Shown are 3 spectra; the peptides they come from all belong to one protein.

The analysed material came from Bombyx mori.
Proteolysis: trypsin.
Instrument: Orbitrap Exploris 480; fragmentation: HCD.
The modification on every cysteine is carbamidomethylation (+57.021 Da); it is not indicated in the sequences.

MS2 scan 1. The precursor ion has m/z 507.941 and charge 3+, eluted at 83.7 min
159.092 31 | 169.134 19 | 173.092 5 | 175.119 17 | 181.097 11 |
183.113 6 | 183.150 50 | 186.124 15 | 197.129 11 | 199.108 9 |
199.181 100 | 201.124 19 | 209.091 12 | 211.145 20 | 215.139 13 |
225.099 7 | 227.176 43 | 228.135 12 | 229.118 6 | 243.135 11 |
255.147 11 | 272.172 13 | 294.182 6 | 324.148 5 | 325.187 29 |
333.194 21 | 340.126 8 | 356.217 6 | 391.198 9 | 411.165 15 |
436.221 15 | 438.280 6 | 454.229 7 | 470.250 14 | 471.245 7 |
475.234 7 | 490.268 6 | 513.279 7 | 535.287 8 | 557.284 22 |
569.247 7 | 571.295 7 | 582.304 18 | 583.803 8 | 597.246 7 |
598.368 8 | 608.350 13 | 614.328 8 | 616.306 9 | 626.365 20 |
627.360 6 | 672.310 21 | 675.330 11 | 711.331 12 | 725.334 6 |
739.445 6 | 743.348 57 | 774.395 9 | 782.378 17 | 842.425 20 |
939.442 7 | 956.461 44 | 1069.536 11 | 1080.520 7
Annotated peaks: [(333.194, "y2 +WK"), (470.250, "y3 +H"), (557.284, "y4 +S"), (672.310, "y5 +D"), (743.348, "y6 +A"), (842.425, "y7 +V"), (956.461, "y8 +N"), (1069.536, "y9 +I"), (583.803, "y10++ +P"), (227.176, "b2 +LL"), (356.217, "b3 +E"), (725.334, "y6-H2O"), (939.442, "y8-NH3"), (199.181, "a2"), (183.150, "internal-PI-CO"), (211.145, "internal-PI"), (215.139, "internal-LE-CO"), (225.099, "internal-SH"), (228.135, "internal-IN"), (243.135, "internal-LE"), (324.148, "internal-HW"), (325.187, "internal-PIN"), (340.126, "internal-DSH"), (411.165, "internal-ADSH"), (454.229, "internal-EPIN"), (159.092, "imm(W)")]
Leading candidate: LLEPINVADSHWK - 0.99

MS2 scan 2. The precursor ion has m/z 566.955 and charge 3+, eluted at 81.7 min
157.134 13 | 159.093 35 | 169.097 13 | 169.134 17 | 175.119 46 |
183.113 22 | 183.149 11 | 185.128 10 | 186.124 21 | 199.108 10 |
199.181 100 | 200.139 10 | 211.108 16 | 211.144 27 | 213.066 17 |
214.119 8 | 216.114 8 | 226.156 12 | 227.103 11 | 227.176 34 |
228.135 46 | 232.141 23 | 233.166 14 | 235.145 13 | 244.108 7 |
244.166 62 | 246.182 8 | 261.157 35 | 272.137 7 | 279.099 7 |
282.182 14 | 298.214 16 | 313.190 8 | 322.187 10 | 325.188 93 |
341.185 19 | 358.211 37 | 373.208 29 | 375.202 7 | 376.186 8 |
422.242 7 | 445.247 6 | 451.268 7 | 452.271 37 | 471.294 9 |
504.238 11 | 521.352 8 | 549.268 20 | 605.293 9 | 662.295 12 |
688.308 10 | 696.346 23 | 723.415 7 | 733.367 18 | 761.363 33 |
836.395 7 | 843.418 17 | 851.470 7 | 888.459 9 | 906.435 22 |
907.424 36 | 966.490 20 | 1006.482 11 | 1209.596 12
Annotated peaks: [(246.182, "y2 +VK"), (521.352, "y4 +KF"), (723.415, "y6 +SD"), (851.470, "y7 +Q"), (966.490, "y8 +D"), (1209.596, "y10 +GW"), (605.293, "y10++"), (228.135, "b2 +LN"), (733.367, "b6"), (211.108, "b2-NH3"), (200.139, "a2"), (159.093, "imm(W)")]
Leading candidate: LNVYGWDQSDKFVK - 0.99

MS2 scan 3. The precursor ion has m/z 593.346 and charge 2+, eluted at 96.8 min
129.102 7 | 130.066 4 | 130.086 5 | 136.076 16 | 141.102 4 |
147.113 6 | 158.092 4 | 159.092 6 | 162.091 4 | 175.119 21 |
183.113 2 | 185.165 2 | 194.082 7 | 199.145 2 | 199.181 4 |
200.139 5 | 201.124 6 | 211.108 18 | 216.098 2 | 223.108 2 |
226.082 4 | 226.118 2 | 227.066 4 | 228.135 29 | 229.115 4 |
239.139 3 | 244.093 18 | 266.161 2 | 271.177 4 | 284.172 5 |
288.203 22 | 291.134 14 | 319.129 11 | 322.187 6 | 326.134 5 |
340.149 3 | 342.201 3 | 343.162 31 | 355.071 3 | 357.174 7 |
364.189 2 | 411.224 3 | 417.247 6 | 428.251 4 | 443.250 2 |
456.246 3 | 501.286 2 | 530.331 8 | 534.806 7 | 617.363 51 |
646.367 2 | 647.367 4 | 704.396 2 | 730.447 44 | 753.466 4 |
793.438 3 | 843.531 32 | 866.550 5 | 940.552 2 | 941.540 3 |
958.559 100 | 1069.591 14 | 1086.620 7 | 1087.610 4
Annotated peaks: [(175.119, "y1 +R"), (288.203, "y2 +I"), (417.247, "y3 +E"), (530.331, "y4 +L"), (617.363, "y5 +S"), (730.447, "y6 +L"), (843.531, "y7 +L"), (958.559, "y8 +D"), (1086.620, "y9 +Q"), (228.135, "b2 +VQ"), (343.162, "b3 +D"), (456.246, "b4 +L"), (158.092, "y1-NH3"), (271.177, "y2-NH3"), (940.552, "y8-H2O"), (941.540, "y8-NH3"), (1069.591, "y9-NH3"), (534.806, "y9-H2O++"), (211.108, "b2-NH3"), (326.134, "b3-NH3"), (200.139, "a2"), (428.251, "a4"), (183.113, "internal-LS-H2O"), (201.124, "internal-LS"), (216.098, "internal-QD-CO"), (244.093, "internal-QD"), (342.201, "internal-DLL"), (357.174, "internal-QDL"), (443.250, "internal-LSLE")]
Leading candidate: VQDLLSLEIR - 0.99

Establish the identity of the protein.
Calcyclin-binding protein (101741265, A0A8R1WKK1).

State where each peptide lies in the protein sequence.
VQDLLSLEIR (28-37), LNVYGWDQSDKFVK (77-90), LLEPINVADSHWK (134-146).

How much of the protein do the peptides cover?
They cover 16% of the protein, 37 of its 234 residues.